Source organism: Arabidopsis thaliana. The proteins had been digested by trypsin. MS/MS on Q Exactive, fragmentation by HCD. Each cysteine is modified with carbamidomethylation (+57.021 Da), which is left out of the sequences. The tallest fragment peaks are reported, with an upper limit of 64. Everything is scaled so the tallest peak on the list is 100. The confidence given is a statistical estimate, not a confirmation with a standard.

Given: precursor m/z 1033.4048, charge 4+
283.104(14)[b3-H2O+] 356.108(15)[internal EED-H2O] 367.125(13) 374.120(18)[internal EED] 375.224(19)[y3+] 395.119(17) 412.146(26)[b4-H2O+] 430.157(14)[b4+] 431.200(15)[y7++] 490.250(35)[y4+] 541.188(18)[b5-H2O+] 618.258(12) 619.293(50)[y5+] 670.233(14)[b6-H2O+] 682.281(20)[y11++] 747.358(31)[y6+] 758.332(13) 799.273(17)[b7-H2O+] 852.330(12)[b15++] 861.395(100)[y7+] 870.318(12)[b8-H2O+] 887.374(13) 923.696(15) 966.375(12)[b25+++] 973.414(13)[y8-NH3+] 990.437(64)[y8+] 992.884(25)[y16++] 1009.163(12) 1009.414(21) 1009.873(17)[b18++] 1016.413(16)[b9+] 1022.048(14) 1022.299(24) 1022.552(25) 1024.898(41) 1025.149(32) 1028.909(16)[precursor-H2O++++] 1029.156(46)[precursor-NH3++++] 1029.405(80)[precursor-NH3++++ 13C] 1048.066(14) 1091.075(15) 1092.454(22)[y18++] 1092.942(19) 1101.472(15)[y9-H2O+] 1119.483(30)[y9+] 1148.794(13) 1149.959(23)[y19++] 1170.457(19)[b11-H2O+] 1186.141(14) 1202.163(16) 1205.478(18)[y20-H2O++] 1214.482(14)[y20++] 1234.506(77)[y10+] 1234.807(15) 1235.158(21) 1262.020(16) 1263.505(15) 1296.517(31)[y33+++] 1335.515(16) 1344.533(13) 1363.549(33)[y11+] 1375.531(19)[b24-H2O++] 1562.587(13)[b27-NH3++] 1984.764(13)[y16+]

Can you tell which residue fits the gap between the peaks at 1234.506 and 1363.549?
The spacing comes out at 129.043. That corresponds to glutamate (E), residue mass 129.043.

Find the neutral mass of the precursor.
4129.590 Da [(m/z − 1.00728) × 4].

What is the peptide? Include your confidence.
ENGEEEEAKGDQEEEEDAKPDS(+79.97)LEEDEENQEDEVK
Reliability: 99%
Not ruled out: none found

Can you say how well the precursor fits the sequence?
Theoretical m/z 1033.4055; mass error -0.7 ppm.